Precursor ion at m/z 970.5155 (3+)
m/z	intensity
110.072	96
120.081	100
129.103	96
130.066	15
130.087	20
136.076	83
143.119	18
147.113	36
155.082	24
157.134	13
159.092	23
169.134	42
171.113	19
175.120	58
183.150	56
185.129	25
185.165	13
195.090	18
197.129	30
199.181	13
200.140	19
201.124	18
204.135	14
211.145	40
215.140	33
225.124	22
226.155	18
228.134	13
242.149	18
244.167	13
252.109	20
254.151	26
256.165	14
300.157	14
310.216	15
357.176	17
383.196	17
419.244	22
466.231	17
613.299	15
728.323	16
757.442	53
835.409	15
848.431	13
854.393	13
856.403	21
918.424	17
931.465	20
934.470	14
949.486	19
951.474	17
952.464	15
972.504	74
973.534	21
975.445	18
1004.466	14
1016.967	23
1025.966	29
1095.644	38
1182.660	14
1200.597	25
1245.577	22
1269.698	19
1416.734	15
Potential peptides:
1. TGSPAPHLSTPPGPPVFSSPLQPAAVPFR, probability 90%
PTMs: none | Chemical formula: C135H205N35O37 | Calculated monoisotopic mass: 2908.5236 Da | Error: +0.4 ppm | Intensity explained: 31% | Bond coverage: 9 of 28 | Precursor neutral mass: 2908.525 Da
Ions assigned: 120.081: imm(F), 110.072: imm(H), 175.120: y_1, 757.442: y_7, 1095.644: y_10, 1200.597: b_13, 419.244: y_3, 931.465: b_10-H2O, 1269.698: y_12, 949.486: b_10, 242.149: AAV internal, 383.196: STPP internal, 466.231: b_10-H2O++, 1182.660: y_11, 848.431: b_9

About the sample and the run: Proteolysis: trypsin. Fragmentation: HCD.